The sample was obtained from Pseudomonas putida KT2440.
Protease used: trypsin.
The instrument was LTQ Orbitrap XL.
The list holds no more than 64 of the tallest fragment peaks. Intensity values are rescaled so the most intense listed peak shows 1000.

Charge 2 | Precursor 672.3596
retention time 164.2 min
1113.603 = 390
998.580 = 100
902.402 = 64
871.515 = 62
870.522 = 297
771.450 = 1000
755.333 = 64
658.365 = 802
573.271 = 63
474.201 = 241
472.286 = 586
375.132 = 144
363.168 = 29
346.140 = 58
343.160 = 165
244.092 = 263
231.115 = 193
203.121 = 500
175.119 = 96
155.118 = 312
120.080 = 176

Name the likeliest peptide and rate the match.
VMDQVIWPTVR
Probability: 99%

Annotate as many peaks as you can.
175.12 [y1], 203.12 [a2], 231.12 [b2], 244.09 [internal DQ], 343.16 [internal DQV], 346.14 [b3], 375.13 [internal MDQ], 472.29 [y4], 474.20 [b4], 573.27 [b5], 658.37 [y5], 771.45 [y6], 870.52 [y7], 998.58 [y8], 1113.60 [y9]

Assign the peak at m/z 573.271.
The ion b5 accounts for m/z 573.271: the first 5 residues (VMDQV), charge 1+.

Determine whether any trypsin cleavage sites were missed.
No missed sites.